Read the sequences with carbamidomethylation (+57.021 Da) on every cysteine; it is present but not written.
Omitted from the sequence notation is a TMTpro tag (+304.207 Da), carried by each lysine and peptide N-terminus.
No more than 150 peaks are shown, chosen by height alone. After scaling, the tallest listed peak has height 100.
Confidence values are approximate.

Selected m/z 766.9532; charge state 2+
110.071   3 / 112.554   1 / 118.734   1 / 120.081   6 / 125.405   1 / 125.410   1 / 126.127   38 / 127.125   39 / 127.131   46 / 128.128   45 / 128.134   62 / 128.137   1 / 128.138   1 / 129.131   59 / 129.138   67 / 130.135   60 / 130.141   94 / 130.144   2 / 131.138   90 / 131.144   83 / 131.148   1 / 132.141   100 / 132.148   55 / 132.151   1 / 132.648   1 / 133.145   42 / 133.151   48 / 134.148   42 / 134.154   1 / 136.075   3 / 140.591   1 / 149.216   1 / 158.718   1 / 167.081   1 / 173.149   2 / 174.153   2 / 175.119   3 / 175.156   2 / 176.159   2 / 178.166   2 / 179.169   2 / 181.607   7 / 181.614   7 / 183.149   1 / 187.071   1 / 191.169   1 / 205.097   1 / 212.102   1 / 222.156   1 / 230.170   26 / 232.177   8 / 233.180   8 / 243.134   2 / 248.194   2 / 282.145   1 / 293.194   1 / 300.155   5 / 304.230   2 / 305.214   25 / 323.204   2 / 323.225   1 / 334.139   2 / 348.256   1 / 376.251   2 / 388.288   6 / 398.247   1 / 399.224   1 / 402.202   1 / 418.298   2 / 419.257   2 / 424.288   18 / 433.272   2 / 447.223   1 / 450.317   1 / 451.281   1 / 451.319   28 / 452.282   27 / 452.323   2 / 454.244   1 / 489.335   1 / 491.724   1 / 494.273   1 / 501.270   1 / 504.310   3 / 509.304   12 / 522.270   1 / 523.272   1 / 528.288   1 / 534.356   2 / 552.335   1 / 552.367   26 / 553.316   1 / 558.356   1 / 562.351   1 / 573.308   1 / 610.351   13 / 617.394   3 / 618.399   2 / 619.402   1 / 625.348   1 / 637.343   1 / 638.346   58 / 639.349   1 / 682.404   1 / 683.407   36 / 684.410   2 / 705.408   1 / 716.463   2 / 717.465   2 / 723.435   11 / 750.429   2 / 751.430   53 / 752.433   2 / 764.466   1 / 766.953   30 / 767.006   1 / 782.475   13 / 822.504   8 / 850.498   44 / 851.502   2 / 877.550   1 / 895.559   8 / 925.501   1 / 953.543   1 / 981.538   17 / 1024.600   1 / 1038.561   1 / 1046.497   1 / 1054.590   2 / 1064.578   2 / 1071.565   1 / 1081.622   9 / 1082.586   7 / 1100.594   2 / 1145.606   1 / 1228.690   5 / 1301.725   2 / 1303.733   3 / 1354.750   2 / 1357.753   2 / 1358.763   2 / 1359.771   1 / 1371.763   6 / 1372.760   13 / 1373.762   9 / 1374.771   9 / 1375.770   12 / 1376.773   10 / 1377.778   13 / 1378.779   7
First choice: FGELVMTK
Posterior probability: 99%
PTMs: only the fixed ones; Formula: C58[13C]14H119N11[15N]4O18S; Calculated mass: 1531.8929 Da; Cleavages seen: 7 of 7; Taxon: Homo sapiens; Order not shown by the fragments: none
Peaks accounted for: 120.08 imm F, 126.13 reporter, 127.13 reporter, 127.13 reporter, 128.13 reporter, 128.13 reporter, 128.14 reporter, 128.14 reporter, 129.13 reporter, 129.14 reporter, 130.14 reporter, 130.14 reporter, 130.14 reporter, 131.14 reporter, 131.14 reporter, 131.15 reporter, 132.14 reporter, 132.15 reporter, 132.15 reporter, 133.15 reporter, 133.15 reporter, 134.15 reporter, 134.15 reporter, 187.07 internal GE, 243.13 internal EL, 282.15 internal GEL-H2O, 300.16 internal GEL, 305.21 whole tag, 399.22 internal GELV, 424.29 a_1, 451.32 y_1, 452.28 b_1, 452.32 y_1 iso1, 509.30 b_2, 534.36 y_2-H2O, 552.37 y_2, 610.35 a_3, 638.35 b_3, 639.35 b_3 iso1, 683.41 y_3, 684.41 y_3 iso1, 723.44 a_4, 751.43 b_4, 752.43 b_4 iso1, 764.47 y_4-H2O, 766.95 p++, 782.48 y_4, 822.50 a_5, 850.50 b_5, 851.50 b_5 iso1, 877.55 y_5-H2O, 895.56 y_5, 953.54 a_6, 981.54 b_6, 1024.60 y_6, 1054.59 a_7, 1064.58 b_7-H2O, 1081.62 y_7, 1082.59 b_7

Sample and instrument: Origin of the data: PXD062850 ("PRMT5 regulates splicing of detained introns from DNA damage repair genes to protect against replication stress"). Species: Homo sapiens. The digesting enzyme was trypsin. Instrument: Orbitrap Eclipse, HCD.